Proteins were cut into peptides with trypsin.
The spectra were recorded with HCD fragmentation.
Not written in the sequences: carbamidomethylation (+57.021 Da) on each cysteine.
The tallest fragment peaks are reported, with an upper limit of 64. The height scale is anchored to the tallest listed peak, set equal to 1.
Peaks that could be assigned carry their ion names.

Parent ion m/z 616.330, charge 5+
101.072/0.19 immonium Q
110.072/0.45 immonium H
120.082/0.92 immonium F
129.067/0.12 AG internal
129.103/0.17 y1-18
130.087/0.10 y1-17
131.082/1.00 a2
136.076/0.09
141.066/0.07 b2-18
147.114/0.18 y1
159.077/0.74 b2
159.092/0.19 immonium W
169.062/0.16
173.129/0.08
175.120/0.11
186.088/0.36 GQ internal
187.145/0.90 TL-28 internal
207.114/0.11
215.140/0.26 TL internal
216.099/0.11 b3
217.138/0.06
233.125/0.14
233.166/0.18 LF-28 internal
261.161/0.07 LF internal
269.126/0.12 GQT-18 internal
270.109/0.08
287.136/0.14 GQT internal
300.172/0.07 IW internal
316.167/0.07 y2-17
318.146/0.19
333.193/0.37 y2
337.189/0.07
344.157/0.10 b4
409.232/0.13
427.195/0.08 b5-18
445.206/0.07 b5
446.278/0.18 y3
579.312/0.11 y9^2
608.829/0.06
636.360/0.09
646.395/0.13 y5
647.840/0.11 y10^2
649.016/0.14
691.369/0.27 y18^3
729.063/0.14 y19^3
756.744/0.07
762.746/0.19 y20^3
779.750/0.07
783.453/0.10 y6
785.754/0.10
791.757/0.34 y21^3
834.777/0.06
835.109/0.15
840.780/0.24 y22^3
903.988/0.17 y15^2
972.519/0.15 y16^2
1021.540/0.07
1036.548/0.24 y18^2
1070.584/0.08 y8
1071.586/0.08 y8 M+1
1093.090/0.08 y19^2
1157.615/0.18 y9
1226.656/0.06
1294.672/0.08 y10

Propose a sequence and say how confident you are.
1. SAGQTLFSTIGAHGTLLQHSTWHTVIWK [almost certain]

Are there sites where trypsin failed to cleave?
No, none.

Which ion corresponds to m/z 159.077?
The m/z 159.077 peak is b2, meaning the first 2 residues (SA), charge 1+.

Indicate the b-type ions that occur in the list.
b2, b3, b4 and b5.

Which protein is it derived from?
Protein MON2 homolog (MON2, Q7Z3U7), residues 1043 to 1070.